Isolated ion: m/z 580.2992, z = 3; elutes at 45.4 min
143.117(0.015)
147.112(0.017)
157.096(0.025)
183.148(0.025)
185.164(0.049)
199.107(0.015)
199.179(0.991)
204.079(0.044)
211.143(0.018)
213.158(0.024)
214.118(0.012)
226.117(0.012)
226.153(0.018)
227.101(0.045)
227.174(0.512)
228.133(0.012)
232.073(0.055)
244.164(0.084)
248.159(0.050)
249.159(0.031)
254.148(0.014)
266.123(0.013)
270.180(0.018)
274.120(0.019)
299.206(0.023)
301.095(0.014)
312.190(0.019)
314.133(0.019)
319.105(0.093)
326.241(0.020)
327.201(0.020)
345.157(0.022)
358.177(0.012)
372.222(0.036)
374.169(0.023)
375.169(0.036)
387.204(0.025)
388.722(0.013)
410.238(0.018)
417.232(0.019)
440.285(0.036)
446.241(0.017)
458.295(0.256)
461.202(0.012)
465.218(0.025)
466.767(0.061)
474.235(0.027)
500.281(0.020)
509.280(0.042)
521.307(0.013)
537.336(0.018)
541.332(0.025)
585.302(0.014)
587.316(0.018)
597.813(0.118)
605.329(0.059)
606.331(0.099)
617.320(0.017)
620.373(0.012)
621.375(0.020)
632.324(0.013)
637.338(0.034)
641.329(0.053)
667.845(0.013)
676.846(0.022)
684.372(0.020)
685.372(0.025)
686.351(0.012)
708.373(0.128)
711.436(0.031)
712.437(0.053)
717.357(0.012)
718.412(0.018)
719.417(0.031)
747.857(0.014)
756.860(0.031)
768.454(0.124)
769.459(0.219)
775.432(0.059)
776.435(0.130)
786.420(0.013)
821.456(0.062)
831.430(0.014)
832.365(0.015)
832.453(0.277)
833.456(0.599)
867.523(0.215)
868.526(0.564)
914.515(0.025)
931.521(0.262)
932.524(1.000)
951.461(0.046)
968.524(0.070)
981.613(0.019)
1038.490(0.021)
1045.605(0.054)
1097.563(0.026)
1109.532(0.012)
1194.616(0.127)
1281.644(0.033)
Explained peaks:
147.112  y1
244.164  y2
372.222  y4
509.280  y5
637.338  y6
708.373  y7
821.456  y8
968.524  y9
1097.563  y10
1194.616  y11
597.813  y11++
1281.644  y12
641.329  y12++
676.846  y13++
756.860  y14++
227.174  b2
387.204  b3
226.153  y2-H2O
632.324  y12-H2O++
667.845  y13-H2O++
747.857  y14-H2O++
199.179  a2
226.117  internal GAP
266.123  internal HGA
301.095  internal C[Carbamidomethyl]AS-H2O
314.133  internal SPE
319.105  internal C[Carbamidomethyl]AS
345.157  internal LC[Carbamidomethyl]A
374.169  internal PEF
461.202  internal SPEF
Possible sequences:
  ILC[Carbamidomethyl]ASPEFIAQHGAPK: 0.99
PTMs: carbamidomethylation on C3; Molecular formula: C78H123N21O22S; Share of listed intensity explained: 34%; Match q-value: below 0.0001; Measured neutral mass: 1737.876 Da; Residues whose order the peaks leave open: G13-A14

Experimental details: The protease used was trypsin. Mass spectrometer: Orbitrap Fusion Lumos. Fragmentation method: HCD.